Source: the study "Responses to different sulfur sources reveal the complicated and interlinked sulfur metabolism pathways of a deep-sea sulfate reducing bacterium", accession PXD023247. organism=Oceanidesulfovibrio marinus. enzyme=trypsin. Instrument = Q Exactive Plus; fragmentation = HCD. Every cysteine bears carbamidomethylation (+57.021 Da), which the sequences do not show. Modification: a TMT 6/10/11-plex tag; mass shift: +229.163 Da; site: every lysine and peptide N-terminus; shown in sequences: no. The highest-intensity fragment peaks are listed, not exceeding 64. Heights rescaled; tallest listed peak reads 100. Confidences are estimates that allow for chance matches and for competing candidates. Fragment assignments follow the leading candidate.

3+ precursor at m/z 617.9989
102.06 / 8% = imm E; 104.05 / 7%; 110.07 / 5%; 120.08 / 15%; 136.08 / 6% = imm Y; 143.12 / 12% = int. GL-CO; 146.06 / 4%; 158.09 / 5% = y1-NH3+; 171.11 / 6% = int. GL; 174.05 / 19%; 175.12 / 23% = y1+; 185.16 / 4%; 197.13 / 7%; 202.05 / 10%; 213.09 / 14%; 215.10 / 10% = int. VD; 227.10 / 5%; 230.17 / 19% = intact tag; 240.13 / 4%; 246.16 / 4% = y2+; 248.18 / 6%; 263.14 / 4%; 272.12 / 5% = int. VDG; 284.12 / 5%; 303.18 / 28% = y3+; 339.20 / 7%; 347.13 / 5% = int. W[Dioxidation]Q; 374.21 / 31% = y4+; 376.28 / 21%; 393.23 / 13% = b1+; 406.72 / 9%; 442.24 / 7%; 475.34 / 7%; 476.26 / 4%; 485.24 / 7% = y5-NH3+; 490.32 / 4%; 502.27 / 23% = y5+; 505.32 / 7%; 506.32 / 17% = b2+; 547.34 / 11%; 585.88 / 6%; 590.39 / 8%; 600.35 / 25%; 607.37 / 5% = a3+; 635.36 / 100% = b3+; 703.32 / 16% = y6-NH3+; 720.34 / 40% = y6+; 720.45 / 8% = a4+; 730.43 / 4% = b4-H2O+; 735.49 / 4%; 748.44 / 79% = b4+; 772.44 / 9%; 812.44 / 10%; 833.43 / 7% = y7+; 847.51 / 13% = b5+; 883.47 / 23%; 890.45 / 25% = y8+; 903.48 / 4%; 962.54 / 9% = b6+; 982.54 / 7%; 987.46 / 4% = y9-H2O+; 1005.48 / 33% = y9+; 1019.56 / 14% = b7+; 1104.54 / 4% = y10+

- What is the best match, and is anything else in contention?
  YIEIVDGLW[Dioxidation]QAGAR (90%)

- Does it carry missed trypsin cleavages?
  No missed cleavages.

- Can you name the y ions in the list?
  y1, y2, y3, y4, y5, y6, y7, y8, y9 and y10.

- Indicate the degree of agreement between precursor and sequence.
  A theoretical m/z of 617.9983 puts the error at +1.0 ppm.